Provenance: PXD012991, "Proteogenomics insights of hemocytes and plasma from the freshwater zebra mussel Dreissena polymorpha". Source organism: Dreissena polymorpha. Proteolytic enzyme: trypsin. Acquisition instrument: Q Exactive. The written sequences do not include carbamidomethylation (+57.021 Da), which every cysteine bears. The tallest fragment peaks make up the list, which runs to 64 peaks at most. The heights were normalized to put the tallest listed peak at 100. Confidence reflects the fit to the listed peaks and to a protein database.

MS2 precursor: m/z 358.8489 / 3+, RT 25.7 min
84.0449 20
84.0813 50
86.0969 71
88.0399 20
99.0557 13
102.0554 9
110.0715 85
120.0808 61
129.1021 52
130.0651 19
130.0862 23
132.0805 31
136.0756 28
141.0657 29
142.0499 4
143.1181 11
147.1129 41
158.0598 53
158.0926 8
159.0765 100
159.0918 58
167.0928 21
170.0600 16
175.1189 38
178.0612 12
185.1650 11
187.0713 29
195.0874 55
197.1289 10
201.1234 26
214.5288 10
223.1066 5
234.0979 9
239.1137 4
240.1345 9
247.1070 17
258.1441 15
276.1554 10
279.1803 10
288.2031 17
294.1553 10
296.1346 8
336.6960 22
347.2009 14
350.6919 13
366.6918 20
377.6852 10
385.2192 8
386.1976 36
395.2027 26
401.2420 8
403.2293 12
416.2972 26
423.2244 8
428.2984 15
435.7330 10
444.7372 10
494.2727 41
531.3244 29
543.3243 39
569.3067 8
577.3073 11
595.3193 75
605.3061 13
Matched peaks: {"175.1189": "y1 +R", "347.2009": "y3 +AT", "494.2727": "y4 +F", "595.3193": "y5 +T", "366.6918": "y6^2+ +H", "395.2027": "y7^2+ +G", "444.7372": "y8^2+ +V", "187.0713": "b2 +DA", "158.0926": "y1-NH3", "577.3073": "y5-H2O", "386.1976": "y7-H2O^2+", "435.7330": "y8-H2O^2+", "88.0399": "a1", "159.0765": "a2", "258.1441": "a3", "294.1553": "internal VGH", "296.1346": "internal GHT", "110.0715": "immonium H", "120.0808": "immonium F"}
Proposed peptide: DAVGHTFATR
How sure: confident
Modifications: none
Mass error: -0.5 ppm
Intensity explained: 39%
Backbone bonds with an ion: 7 of 9
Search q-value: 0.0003
Protein match: 40S ribosomal protein S4 (DPMN_049234, A0A9D4HLY9)
Position in protein: 213-222
Protein's organism: Dreissena polymorpha